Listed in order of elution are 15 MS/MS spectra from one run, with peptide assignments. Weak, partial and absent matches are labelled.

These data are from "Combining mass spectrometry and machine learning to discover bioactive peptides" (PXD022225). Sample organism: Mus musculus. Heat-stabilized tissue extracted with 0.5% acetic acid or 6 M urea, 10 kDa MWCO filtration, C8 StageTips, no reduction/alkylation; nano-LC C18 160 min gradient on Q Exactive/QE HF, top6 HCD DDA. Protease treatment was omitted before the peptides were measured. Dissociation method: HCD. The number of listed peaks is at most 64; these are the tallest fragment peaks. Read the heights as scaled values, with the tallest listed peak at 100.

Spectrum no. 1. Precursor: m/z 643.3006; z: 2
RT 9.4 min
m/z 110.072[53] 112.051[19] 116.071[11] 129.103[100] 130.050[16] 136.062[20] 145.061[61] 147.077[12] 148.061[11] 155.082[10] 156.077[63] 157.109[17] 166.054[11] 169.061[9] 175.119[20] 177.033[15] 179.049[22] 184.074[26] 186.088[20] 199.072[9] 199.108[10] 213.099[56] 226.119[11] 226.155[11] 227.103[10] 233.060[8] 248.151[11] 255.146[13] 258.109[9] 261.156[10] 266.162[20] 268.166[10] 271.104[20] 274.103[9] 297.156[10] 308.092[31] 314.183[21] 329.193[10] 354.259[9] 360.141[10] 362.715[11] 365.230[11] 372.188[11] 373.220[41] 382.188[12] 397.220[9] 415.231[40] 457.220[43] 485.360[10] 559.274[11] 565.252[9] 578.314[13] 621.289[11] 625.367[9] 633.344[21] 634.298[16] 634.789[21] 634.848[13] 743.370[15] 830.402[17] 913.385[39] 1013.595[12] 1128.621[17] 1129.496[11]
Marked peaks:
mz,ion
373.220,y3
913.385,b9
634.789,p-NH3^2
175.119,y1
157.109,y1-H2O
634.298,p-H2O^2
255.146,y2-NH3
1129.496,y11
565.252,y11^2
Possible peptides: {"RPPCTGEGDTPR": 0.90}

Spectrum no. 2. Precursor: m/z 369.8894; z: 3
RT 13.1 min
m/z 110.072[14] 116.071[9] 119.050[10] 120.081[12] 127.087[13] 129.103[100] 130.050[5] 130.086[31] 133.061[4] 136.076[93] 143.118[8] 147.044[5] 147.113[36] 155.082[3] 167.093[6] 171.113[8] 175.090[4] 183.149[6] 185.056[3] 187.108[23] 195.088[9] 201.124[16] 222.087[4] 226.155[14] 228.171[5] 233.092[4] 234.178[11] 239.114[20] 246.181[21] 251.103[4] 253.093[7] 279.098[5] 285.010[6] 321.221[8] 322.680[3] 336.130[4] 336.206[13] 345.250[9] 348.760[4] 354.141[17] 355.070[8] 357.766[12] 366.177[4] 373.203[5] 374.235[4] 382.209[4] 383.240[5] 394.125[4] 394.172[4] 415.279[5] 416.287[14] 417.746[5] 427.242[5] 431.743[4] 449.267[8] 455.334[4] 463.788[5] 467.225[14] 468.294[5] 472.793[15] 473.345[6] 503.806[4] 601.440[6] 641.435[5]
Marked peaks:
mz,ion
129.103,y1-H2O
147.113,y1
130.086,y1-NH3
246.181,y2
239.114,b2
354.141,b3
416.287,y4
467.225,b4
110.072,imm. H
336.206,y9^3
345.250,y3
321.221,y6^2
641.435,y6
373.203,b7-H2O^2
228.171,y2-H2O
431.743,b8^2
503.806,y9^2
366.177,int. HDL
336.130,b3-H2O
382.209,b7^2
Possible peptides: {"THDLPKAVVK": 0.99}

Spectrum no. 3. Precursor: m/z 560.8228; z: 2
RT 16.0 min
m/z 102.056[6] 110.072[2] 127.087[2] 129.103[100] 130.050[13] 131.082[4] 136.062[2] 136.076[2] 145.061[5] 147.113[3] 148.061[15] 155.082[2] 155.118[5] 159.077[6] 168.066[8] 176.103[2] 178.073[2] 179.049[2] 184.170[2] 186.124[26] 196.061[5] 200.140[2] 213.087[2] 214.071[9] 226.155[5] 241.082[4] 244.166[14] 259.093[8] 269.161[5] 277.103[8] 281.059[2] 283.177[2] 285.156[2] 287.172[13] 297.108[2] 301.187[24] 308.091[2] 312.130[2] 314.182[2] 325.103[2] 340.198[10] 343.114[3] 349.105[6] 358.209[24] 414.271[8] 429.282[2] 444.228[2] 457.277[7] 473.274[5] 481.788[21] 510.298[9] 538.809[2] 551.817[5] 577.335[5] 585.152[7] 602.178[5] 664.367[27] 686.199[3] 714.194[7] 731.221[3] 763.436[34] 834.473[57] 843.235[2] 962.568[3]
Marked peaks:
mz,ion
129.103,y1-H2O
834.473,y8
763.436,y7
664.367,y6
186.124,int. GK
358.209,b4
301.187,y3
481.788,y9^2
244.166,y2
287.172,b3
340.198,b4-H2O
510.298,y10^2
414.271,y4
457.277,b5
159.077,b2
577.335,y5
269.161,b3-H2O
226.155,y2-H2O
473.274,y9-NH3^2
551.817,p-H2O^2
131.082,a2
147.113,y1
962.568,y9
136.076,imm. Y
155.082,int. GP
283.177,y3-H2O
127.087,int. GP-CO
429.282,a5
200.140,int. KA
Possible peptides: {"TGKAVSYLGPK": 0.99}

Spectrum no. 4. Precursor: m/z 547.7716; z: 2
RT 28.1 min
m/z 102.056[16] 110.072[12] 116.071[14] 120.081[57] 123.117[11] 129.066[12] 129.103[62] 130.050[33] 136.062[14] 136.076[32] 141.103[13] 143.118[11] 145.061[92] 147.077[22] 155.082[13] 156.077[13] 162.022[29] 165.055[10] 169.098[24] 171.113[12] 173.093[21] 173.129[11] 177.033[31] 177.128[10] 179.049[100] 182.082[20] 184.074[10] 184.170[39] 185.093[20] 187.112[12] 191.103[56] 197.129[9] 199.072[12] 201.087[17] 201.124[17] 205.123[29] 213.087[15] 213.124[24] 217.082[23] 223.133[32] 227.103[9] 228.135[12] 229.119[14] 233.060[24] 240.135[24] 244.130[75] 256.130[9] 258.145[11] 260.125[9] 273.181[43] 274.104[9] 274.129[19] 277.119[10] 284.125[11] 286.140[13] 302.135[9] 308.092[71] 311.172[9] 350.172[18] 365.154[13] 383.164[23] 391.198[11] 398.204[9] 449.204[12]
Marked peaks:
mz,ion
120.081,imm. F
191.103,y2
240.135,b2-H2O
173.093,y2-H2O
102.056,a1
449.204,y4-H2O
258.145,b2
311.172,b3-H2O
302.135,y3-H2O
Possible peptides: {"EKAVEAFETA": 0.60}

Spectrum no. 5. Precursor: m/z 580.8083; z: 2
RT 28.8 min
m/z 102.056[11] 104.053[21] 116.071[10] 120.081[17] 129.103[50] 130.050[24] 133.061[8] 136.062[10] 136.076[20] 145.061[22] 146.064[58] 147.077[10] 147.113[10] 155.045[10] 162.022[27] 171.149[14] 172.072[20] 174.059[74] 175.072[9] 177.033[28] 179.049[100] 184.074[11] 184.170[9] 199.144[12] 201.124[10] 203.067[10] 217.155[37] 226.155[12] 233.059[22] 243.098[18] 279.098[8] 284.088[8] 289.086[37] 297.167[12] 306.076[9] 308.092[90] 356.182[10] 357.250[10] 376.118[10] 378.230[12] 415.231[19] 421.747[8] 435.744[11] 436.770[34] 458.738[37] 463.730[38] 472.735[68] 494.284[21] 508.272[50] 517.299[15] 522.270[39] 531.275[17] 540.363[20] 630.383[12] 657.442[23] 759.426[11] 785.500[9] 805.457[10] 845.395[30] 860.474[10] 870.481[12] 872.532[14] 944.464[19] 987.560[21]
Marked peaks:
mz,ion
174.059,b1
472.735,b8^2
146.064,a1
522.270,b9^2
463.730,b8-H2O^2
217.155,y2
289.086,b2
436.770,y8^2
845.395,b7
657.442,y6
987.560,y9
494.284,y9^2
104.053,imm. M
944.464,b8
872.532,y8
199.144,y2-H2O
376.118,b3
785.500,y7
Possible peptides: {"[Acetyl]-MDSQGRKVVV": 0.99}

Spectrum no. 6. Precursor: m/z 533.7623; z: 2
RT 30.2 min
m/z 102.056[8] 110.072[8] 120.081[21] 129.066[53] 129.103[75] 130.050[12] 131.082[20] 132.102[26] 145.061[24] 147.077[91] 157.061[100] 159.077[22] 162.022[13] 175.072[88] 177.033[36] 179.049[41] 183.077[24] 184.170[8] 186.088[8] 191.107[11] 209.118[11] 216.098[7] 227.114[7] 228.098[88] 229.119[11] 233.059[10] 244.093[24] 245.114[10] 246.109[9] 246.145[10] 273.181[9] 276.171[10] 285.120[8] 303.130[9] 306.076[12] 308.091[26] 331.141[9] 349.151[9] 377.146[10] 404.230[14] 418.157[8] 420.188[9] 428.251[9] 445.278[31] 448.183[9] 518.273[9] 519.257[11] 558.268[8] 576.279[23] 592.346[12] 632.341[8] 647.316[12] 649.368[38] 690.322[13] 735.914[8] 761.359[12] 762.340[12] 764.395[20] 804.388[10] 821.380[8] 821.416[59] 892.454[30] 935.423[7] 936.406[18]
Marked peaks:
mz,ion
157.061,b2-H2O
147.077,a2
228.098,b3-H2O
175.072,b2
821.416,y8
129.066,int. AG
649.368,y6
445.278,y4
892.454,y9
132.102,y1
244.093,int. AGD
159.077,int. SA
120.081,imm. F
764.395,y7
131.082,int. SA-CO
404.230,int. GFKA
592.346,y5
229.119,y2-NH3
804.388,y8-NH3
276.171,int. FK
246.145,y2
377.146,int. GDGF
428.251,y4-NH3
246.109,b3
303.130,b4
285.120,b4-H2O
186.088,int. AN
632.341,y6-NH3
418.157,b5
821.380,b9
216.098,int. SAG
935.423,b10
Possible peptides: {"SSAGDGFKANL": 0.99}

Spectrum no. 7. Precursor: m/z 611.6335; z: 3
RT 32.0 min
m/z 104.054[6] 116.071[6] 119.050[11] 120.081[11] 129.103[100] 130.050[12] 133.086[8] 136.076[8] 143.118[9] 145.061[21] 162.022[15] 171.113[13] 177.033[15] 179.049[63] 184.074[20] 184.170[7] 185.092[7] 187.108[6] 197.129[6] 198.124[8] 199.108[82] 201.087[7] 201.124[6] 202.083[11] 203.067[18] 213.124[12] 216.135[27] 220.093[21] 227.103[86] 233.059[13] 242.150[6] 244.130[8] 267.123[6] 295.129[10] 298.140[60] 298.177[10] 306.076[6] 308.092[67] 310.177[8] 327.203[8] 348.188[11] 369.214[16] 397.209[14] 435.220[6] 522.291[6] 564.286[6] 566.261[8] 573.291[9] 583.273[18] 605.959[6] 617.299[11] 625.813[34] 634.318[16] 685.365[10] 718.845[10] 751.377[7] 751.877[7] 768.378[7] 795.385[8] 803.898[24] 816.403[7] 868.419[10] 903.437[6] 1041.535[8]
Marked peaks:
mz,ion
227.103,b2
199.108,a2
298.140,b3
625.813,y11^2
216.135,int. SK
803.898,y15^2
220.093,y2
583.273,b6
203.067,y2-NH3
634.318,b12^2
369.214,a4
397.209,b4
171.113,int. AV
348.188,y3
202.083,y2-H2O
617.299,y11-NH3^2
868.419,y16^2
718.845,y13^2
143.118,int. AV-CO
198.124,int. SK-H2O
795.385,y15-NH3^2
566.261,y5
768.378,y14^2
201.087,int. EA
605.959,p-NH3^3
435.220,y4
187.108,int. SV
242.150,int. AVA
104.054,imm. M
Possible peptides: {"PEAVADVRQSVDMSKNS": 0.99}

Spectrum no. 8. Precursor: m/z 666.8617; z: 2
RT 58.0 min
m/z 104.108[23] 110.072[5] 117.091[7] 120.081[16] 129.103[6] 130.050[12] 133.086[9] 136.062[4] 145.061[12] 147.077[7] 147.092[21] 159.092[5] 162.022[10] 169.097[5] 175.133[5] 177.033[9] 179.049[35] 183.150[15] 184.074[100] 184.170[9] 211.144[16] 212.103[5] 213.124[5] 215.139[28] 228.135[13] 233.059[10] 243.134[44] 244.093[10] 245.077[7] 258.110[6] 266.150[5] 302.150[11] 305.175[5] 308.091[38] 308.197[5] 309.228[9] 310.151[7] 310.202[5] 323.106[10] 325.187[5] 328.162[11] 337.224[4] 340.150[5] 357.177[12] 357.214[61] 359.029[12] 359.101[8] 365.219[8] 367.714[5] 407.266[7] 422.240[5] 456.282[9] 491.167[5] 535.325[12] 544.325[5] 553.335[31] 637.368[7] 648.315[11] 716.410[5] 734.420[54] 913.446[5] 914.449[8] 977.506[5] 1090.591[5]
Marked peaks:
mz,ion
734.420,y7
243.134,b2
215.139,a2
357.177,int. ELN
328.162,y3
310.151,y3-H2O
637.368,y6
407.266,int. PPLV
367.714,y7^2
544.325,int. PPLVH
977.506,y9
110.072,imm. H
716.410,y7-H2O
1090.591,y10
308.197,int. PPL
Possible peptides: {"IELNEPPLVHTA": 0.90}

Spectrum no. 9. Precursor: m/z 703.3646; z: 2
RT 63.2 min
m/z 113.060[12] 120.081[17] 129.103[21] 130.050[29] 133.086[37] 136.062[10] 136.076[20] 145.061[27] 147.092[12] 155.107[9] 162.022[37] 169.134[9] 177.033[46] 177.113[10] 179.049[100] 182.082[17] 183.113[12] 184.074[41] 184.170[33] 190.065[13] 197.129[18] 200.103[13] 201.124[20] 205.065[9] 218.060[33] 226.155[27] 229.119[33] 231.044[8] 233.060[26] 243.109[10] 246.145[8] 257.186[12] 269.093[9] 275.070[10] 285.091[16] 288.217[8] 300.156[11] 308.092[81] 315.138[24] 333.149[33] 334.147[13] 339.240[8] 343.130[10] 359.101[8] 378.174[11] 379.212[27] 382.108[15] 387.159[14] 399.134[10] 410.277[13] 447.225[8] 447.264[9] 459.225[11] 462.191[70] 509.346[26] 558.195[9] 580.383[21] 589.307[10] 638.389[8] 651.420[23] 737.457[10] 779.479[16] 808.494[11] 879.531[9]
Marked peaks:
mz,ion
229.119,b2
201.124,a2
136.076,imm. Y
182.082,y1
285.091,y2
382.108,y3-NH3
808.494,b8
737.457,b7
399.134,y3
589.307,y11^2
879.531,b9
638.389,b6
Possible peptides: {"LDPKIAVAAQNCY": 0.90}

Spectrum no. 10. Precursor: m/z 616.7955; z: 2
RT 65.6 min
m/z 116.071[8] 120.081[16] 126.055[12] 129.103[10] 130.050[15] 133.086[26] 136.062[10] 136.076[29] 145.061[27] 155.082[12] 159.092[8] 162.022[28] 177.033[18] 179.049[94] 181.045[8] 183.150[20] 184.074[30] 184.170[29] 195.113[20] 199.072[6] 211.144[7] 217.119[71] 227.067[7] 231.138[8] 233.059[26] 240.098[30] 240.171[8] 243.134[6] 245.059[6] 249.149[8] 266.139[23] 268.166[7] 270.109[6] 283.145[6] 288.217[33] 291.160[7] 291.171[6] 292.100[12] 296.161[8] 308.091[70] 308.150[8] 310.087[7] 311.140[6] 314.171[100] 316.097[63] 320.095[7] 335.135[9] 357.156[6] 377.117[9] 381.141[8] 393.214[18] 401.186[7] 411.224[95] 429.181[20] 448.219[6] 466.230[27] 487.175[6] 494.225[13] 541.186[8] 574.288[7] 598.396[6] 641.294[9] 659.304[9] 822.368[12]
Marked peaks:
mz,ion
314.171,y3
411.224,y4
217.119,y2
136.076,imm. Y
393.214,y4-H2O
120.081,imm. F
494.225,b5-H2O
822.368,b7
641.294,b6-H2O
659.304,b6
296.161,y3-H2O
381.141,b4-H2O
574.288,y5
268.166,int. GPI
227.067,b2-H2O
270.109,int. DGP
Possible peptides: {"EDGPIFYPPPT": 0.90}

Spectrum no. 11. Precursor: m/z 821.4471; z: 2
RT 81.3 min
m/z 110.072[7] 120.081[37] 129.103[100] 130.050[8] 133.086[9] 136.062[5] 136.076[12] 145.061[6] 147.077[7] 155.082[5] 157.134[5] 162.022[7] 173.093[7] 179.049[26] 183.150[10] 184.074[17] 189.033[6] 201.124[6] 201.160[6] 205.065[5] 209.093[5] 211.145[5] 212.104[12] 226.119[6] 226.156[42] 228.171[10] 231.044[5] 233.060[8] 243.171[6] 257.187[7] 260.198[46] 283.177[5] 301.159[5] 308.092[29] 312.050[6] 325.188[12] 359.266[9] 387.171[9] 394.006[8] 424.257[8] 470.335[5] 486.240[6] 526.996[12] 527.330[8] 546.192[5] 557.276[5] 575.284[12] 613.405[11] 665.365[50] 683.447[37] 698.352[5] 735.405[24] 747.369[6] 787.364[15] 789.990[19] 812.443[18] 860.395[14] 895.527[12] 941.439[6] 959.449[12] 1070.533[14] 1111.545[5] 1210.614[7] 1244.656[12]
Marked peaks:
mz,ion
260.198,y2
683.447,y6
735.405,y13^2
812.443,p-H2O^2
959.449,b9
325.188,int. PNI
1244.656,y11
895.527,y8
136.076,imm. Y
575.284,int. PKGYE
359.266,y3
424.257,int. PNIV
173.093,b2
243.171,y2-NH3
941.439,b9-H2O
747.369,b7
283.177,int. PKG
155.082,b2-H2O
Possible peptides: {"ATPKGYEPDPNIVKL": 0.90}

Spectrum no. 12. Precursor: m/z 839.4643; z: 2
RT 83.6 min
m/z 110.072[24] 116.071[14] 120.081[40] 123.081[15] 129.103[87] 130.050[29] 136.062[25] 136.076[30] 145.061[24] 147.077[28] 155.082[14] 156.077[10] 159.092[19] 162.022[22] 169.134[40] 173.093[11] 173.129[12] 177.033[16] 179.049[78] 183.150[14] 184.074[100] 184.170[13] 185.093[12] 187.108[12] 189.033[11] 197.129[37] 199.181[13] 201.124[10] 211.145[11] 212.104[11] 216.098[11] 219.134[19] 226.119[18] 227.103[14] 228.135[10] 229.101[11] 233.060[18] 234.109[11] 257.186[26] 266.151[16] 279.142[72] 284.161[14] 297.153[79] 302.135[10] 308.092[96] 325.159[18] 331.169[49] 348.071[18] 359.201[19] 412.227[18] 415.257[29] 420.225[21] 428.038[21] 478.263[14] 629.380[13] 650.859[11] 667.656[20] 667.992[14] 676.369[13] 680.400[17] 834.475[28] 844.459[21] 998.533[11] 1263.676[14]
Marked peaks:
mz,ion
415.257,y4
834.475,y9
844.459,b9
219.134,y2
680.400,y7
1263.676,b14
676.369,b7
185.093,b2
998.533,b11
201.124,y2-H2O
Possible peptides: {"SPPPPSLPAPGPPAPVSL": 0.90}

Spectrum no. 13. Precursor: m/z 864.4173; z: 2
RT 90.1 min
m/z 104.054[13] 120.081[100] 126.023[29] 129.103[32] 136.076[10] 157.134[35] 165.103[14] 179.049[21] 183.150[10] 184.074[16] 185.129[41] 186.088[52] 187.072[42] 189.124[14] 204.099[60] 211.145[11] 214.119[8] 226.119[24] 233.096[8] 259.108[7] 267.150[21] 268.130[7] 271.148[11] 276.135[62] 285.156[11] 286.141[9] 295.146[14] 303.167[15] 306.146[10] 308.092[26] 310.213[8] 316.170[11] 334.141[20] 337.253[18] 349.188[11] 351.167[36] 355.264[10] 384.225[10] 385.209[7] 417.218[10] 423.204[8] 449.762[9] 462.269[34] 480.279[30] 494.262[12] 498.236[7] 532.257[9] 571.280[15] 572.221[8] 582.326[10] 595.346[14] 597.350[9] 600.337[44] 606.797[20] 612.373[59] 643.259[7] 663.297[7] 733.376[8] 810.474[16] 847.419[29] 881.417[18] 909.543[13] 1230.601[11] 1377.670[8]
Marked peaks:
mz,ion
120.081,imm. F
204.099,y2
186.088,y2-H2O
187.072,y2-NH3
185.129,b2
351.167,y3
157.134,a2
847.419,b8
606.797,b12-H2O^2
334.141,y3-NH3
881.417,y8
571.280,b11-H2O^2
104.054,imm. M
316.170,b3
1230.601,b12
306.146,int. SAF
417.218,b4
733.376,b7
423.204,int. FFQ
1377.670,b13
498.236,y4
Possible peptides: {"ALMTGKMNPQSAFFQG": 0.99}

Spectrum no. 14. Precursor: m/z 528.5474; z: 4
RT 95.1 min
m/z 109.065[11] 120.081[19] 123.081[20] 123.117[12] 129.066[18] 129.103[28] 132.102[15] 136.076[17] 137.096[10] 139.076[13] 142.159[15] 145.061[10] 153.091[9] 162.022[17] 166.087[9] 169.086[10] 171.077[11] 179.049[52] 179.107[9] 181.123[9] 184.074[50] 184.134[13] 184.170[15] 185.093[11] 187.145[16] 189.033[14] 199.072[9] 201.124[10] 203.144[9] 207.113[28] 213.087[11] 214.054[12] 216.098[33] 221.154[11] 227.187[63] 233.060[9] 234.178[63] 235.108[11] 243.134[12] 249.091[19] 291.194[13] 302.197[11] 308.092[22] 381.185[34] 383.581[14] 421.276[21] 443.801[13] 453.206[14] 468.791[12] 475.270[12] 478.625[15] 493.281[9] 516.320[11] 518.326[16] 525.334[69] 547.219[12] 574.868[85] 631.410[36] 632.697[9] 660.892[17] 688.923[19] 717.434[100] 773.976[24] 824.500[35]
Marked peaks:
mz,ion
717.434,y12^2
574.868,y9^2
525.334,y8^2
631.410,y10^2
824.500,y14^2
216.098,b2
773.976,y13^2
421.276,y10^3
688.923,y11^2
136.076,imm. Y
478.625,y12^3
132.102,y1
383.581,y9^3
443.801,y7^2
547.219,b5-H2O
516.320,y13^3
199.072,b2-NH3
632.697,y16^3
Possible peptides: {"TNTM[Oxidation]TLGDIVYKRVSKRI": 0.99}

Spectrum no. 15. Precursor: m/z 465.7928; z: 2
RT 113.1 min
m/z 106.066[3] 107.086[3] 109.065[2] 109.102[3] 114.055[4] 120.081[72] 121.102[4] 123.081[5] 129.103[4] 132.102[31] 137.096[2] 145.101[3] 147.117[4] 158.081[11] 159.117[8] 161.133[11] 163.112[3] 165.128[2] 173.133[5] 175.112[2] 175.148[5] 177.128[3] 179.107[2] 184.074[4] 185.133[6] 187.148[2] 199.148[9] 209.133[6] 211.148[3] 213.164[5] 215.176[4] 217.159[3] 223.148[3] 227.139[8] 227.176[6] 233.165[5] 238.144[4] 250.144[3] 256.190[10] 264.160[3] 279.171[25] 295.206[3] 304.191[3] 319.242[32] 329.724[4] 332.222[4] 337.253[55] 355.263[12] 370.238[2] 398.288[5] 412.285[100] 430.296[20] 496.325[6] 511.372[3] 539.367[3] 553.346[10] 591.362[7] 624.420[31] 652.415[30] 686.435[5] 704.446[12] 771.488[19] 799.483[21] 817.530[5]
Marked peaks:
mz,ion
120.081,imm. F
132.102,y1
624.420,a6
652.415,b6
279.171,y2
799.483,b7
771.488,a7
704.446,y6
553.346,b5
227.139,b2
591.362,y5
496.325,b4
817.530,y7
114.055,b1
Possible peptides: {"[Acetyl]-ALLRGVFI": 0.99}